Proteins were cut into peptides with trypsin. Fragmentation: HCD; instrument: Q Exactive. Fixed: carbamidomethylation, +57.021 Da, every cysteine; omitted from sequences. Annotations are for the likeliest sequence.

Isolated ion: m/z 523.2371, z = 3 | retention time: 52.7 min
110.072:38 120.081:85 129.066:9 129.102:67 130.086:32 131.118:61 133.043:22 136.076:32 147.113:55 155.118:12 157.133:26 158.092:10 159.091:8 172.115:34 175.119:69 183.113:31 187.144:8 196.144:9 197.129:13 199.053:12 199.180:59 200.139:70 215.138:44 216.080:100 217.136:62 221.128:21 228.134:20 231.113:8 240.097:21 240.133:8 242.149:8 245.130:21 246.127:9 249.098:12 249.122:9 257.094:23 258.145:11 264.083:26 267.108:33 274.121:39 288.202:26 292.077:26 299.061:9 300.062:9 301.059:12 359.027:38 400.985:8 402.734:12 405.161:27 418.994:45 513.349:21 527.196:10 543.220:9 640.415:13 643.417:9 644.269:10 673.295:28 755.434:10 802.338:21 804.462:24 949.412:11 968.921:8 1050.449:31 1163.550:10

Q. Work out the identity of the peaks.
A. 147.11 (y1+ +K) | 673.30 (y5+) | 802.34 (y6+ +E) | 949.41 (y7+ +F) | 1050.45 (y8+ +T) | 1163.55 (y9+ +L) | 274.12 (b2+ +IC) | 405.16 (b3+ +M) | 129.10 (y1-H2O+) | 130.09 (y1-NH3+) | 258.15 (y2-H2O+) | 246.13 (a2+) | 543.22 (int. FEHE) | 110.07 (imm. H) | 120.08 (imm. F) | 133.04 (imm. C(cam))

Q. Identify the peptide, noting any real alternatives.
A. ICMLTFEHEMEK - confident

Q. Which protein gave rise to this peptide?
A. E3 ubiquitin-protein ligase makorin-2 (MKRN2, Q9H000), residues 215 to 226.

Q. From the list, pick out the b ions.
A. b2 and b3.

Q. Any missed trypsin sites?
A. No missed sites.

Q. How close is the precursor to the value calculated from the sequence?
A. The error is +0.9 ppm relative to the theoretical m/z of 523.2366.